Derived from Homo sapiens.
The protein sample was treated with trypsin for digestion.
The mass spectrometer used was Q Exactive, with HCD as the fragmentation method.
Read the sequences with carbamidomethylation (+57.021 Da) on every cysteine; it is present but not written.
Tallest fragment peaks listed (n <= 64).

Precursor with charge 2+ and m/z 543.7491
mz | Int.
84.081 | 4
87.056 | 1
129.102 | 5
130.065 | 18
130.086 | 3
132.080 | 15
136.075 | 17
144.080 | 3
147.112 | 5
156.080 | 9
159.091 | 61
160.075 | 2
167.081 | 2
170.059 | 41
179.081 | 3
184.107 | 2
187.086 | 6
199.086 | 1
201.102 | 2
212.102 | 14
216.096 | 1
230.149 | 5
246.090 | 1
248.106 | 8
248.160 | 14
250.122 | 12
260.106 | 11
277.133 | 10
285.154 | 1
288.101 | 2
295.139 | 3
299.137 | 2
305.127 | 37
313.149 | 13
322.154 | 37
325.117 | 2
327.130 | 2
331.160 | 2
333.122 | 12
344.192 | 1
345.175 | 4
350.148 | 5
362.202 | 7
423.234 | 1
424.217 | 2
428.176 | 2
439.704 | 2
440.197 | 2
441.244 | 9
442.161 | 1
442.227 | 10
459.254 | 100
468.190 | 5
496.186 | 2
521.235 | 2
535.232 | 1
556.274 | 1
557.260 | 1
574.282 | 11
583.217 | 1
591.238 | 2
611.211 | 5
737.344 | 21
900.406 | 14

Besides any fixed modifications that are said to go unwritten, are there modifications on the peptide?
No modification to report.

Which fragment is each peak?
y1 +K 147.112
y2 +T 248.160
y3 +N 362.202
y4 +P 459.254
y5 +D 574.282
y6 +Y 737.344
y7 +Y 900.406
b2 +WY 350.148
y1-H2O 129.102
y1-NH3 130.086
y2-H2O 230.149
y3-H2O 344.192
y3-NH3 345.175
y4-H2O 441.244
y4-NH3 442.227
y5-H2O 556.274
y5-NH3 557.260
a2 322.154
prec-NH3^2 535.232
internal-PN-CO 184.107
internal-PN 212.102
internal-NT 216.096
internal-PNT-H2O 295.139
internal-PNT 313.149
internal-DPN 327.130
internal-DPNT 428.176
internal-YYD 442.161
immonium K-NH3 84.081
immonium N 87.056
immonium Y 136.075
immonium W 159.091

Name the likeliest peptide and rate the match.
WYYDPNTK
Confidence: 99%